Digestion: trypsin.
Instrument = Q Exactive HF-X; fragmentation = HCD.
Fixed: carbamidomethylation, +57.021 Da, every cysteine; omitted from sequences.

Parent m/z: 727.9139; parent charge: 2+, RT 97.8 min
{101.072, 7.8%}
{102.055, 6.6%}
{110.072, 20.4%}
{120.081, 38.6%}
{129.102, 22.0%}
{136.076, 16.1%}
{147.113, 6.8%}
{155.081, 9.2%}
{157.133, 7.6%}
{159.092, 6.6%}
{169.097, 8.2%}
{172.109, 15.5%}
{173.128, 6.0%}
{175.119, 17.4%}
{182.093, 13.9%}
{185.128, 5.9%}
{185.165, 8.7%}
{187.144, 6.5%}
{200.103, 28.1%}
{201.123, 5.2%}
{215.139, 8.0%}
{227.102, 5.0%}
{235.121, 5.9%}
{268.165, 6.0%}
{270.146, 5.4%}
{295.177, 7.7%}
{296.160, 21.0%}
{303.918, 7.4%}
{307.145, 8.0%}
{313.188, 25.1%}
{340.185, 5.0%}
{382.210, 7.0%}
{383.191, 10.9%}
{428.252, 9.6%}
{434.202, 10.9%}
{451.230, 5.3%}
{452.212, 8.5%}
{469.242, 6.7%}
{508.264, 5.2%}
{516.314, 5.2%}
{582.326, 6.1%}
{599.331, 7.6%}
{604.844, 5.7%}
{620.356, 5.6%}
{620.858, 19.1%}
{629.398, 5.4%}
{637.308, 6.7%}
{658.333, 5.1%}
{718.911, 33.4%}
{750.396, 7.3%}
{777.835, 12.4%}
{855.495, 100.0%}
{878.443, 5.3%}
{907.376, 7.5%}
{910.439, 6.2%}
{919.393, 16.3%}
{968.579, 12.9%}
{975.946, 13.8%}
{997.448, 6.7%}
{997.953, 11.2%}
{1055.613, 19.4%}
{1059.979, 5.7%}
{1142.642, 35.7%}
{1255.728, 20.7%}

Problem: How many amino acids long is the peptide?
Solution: Its length is 13 residues.

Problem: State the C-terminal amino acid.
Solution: Arginine [R].

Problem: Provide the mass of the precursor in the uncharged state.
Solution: 1453.813 Da [(m/z − 1.00728) × 2].

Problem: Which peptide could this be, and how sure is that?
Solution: QALSSLPEIVLER
Match confidence: 0.99

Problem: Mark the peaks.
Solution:
y7+ 855.495
y10+ 1142.642
parent-H2O++ 718.911
b2+ 200.103
b3+ 313.188
b3-NH3+ 296.160
y11+ 1255.728
y9+ 1055.613
y1+ 175.119
a2+ 172.109
b2-H2O+ 182.093
y8+ 968.579
b4-NH3+ 383.191
y7++ 428.252
a1+ 101.072
b3-H2O+ 295.177
int(AL-CO) 157.133
b4-H2O+ 382.210
b5-H2O+ 469.242
imm. E 102.055
b6-H2O+ 582.326
int(LS-CO) 173.128
int(AL) 185.128
y5+ 629.398
y4+ 516.314
int(LS) 201.123
int(LPE) 340.185
int(PE) 227.102